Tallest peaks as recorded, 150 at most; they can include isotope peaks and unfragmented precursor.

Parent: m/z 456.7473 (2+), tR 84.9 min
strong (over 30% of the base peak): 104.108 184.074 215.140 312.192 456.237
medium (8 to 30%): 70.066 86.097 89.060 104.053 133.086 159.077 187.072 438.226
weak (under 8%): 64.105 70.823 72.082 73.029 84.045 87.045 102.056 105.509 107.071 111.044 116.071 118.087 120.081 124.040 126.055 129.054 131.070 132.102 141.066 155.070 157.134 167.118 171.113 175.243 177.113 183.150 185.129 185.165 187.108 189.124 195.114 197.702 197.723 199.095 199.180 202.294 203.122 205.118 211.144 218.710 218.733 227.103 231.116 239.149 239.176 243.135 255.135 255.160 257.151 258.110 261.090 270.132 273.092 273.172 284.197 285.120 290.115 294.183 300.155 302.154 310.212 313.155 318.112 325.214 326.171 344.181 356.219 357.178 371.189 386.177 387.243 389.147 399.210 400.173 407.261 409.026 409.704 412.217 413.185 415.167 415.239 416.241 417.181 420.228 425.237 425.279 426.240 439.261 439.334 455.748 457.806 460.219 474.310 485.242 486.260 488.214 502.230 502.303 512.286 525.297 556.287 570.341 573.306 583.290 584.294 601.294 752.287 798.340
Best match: GEMVALPPV
Assignment confidence: 99%
PTMs: none
Formula: C41H69N9O12S
Error: +1.5 ppm
Cleavages seen: 7 of 8
Observed mass: 911.480 Da
Fragment assignments:
118.087	y1
215.140	y2
312.192	y3
425.279	y4
187.072	b2
318.112	b3
417.181	b4
488.214	b5
294.183	y3-H2O
583.290	b6-H2O
159.077	a2
290.115	a3
157.134	AL-CO internal
167.118	PP-CO internal
171.113	VA internal
183.150	LP-CO internal
185.129	AL internal
195.114	PP internal
203.122	MV-CO internal
211.144	LP internal
231.116	MV internal
261.090	EM internal
284.197	VAL internal
302.154	MVA internal
415.239	MVAL internal
70.066	immonium P
72.082	immonium V
84.045	immonium E-H2O
86.097	immonium L/I
102.056	immonium E
104.053	immonium M
416.241	MVAL internal iso1
584.294	b6-H2O iso1

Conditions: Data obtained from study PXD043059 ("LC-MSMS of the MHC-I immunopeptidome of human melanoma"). Species: Homo sapiens. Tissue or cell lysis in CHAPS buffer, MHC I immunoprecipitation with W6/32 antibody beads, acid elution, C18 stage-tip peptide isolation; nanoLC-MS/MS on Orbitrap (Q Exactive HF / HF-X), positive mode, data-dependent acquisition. Digestion protocol: none (no protease).